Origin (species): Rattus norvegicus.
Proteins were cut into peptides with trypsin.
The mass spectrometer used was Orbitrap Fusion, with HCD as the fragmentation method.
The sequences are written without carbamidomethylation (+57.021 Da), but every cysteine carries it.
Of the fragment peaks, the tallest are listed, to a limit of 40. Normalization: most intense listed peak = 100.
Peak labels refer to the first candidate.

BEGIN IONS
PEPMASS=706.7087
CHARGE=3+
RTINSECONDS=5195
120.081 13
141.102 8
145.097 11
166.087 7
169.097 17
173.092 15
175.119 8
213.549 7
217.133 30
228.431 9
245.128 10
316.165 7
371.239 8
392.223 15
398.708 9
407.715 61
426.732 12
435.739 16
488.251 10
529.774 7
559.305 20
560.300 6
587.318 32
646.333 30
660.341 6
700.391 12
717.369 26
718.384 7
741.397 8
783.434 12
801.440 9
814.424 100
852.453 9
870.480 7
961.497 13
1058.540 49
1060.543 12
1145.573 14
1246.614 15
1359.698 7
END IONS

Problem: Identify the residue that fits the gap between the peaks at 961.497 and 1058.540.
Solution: Difference 97.043, in line with proline (P) (residue mass 97.053).

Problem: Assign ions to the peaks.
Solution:
120.081  imm F
141.102  int PA-CO
145.097  a2
169.097  int PA
173.092  b2
175.119  y1
217.133  int PF-CO
245.128  int PF
316.165  int PAF
371.239  y3
398.708  y8-H2O 2+
407.715  y8 2+
488.251  b5
529.774  y10 2+
559.305  y5
587.318  int PAFTAV
646.333  y6
660.341  b7
717.369  y7
741.397  b8-H2O
814.424  y8
961.497  y9
1058.540  y10
1145.573  y11
1246.614  y12
1359.698  y13

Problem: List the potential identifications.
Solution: ATPAFTAVLTSPFPASGMPVR, confident

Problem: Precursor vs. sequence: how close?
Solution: Computed m/z 706.7066, giving +3.0 ppm error.